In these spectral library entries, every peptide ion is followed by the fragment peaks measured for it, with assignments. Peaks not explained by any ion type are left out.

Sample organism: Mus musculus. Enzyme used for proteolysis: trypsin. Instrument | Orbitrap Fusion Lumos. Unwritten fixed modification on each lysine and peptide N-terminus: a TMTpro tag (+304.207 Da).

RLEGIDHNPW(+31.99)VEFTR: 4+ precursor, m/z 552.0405
BEGIN PEAKS
110.07	26 [imm(H)]
120.08	3 [imm(F)]
175.12	9 [y1]
252.11	3 [internal HN]
259.14	3 [y2-NH3]
276.17	3 [y2]
288.13	3 [internal PW(+31.99)-CO]
316.13	9 [internal PW(+31.99)]
415.20	3 [internal PW(+31.99)V]
423.24	11 [y3]
534.27	3 [y4-H2O]
544.24	3 [internal PW(+31.99)VE]
651.35	26 [y5]
760.47	2 [b4]
845.55	4 [a5]
852.39	16 [y6-NH3]
869.41	11 [y6]
873.55	3 [b5]
966.47	45 [y7]
988.57	100 [b6]
1097.64	10 [a7]
1107.62	3 [b7-H2O]
1125.63	28 [b7]
1211.68	5 [a8]
1222.65	4 [b8-NH3]
1239.68	21 [b8]
1336.73	4 [b9]
END PEAKS
Reliability: probable

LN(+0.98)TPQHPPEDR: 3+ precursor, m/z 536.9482
BEGIN PEAKS
110.07	54 [imm(H)]
175.12	32 [y1]
226.12	7 [internal PQ]
290.15	14 [y2]
305.21	9 [intact tag]
418.30	8 [b1]
439.18	6 [internal PPED]
516.24	24 [y4]
533.33	43 [b2]
595.28	6 [y5-H2O]
613.29	100 [y5]
616.36	6 [b3-H2O]
634.37	42 [b3]
750.35	16 [y6]
831.49	9 [a5]
859.48	30 [b5]
END PEAKS
Reliability: secure

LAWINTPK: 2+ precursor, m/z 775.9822
BEGIN PEAKS
159.09	3 [imm(W)]
258.12	4 [internal AW]
305.21	24 [intact tag]
390.30	19 [a1]
418.30	59 [b1]
451.32	18 [y1]
461.34	4 [a2]
489.34	61 [b2]
548.37	100 [y2]
647.42	16 [a3]
649.42	19 [y3]
675.41	48 [b3]
745.45	6 [y4-H2O]
760.50	6 [a4]
763.46	25 [y4]
788.50	24 [b4]
876.55	15 [y5]
902.54	23 [b5]
975.60	4 [a6]
1003.59	18 [b6]
1062.62	9 [y6]
1116.64	3 [y7-NH3]
1133.66	8 [y7]
END PEAKS
Reliability: secure

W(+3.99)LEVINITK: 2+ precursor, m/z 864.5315
BEGIN PEAKS
305.21	23 [intact tag]
451.32	38 [y1]
495.29	71 [b1]
552.37	44 [y2]
608.37	29 [b2]
665.45	25 [y3]
737.41	100 [b3]
779.49	61 [y4]
808.49	18 [a4]
836.48	84 [b4]
892.58	47 [y5]
949.57	60 [b5]
991.65	20 [y6]
1063.61	50 [b6]
1120.69	13 [y7]
1176.69	33 [b7]
1277.74	14 [b8]
END PEAKS
Reliability: probable